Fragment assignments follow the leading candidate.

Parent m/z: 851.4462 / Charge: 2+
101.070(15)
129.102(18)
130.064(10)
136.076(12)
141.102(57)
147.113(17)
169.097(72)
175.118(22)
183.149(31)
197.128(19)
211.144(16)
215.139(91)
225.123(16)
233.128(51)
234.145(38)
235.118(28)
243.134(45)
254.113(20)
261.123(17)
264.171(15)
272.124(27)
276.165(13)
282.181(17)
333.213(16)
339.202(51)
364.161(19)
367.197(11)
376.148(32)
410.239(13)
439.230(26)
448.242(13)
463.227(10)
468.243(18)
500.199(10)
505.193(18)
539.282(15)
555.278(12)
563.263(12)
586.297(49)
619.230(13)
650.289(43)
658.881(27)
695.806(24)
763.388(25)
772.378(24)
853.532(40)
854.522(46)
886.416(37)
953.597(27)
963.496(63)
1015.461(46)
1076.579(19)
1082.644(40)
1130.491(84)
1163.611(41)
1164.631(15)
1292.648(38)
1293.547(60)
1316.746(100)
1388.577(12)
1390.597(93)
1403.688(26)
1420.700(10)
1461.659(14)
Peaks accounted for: {"immonium Q": 101.07, "y1-H2O+": 129.10, "a2+": 141.10, "y1+": 147.11, "b2+": 169.10, "y2+": 234.15, "b3-H2O+": 264.17, "b3+": 282.18, "y3+": 333.21, "int(PIQ)": 339.20, "b4+": 410.24, "y4+": 448.24, "int(PIQE)": 468.24, "b5+": 539.28, "int(PIQES)": 555.28, "y5+": 563.26, "y6+": 650.29, "y7+": 763.39, "y9+": 963.50, "y10+": 1076.58, "y11+": 1163.61, "y12+": 1292.65, "y13-NH3+": 1403.69, "y13+": 1420.70}
Sequences that fit: {"APIQESLLSLSDDVSK": 0.99}
Molecular formula: C73H124N18O28 | Cleavages seen: 13 of 15 | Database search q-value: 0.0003 | Order not fixed by the main ion series: A1-P2, L8-S9

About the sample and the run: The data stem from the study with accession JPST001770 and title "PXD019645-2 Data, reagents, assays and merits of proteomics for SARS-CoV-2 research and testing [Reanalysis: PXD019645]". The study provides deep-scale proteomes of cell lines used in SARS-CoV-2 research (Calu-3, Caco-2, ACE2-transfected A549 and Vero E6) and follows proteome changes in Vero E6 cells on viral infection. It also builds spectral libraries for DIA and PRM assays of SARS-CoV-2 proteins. Digest: trypsin. Recorded on Orbitrap Fusion Lumos.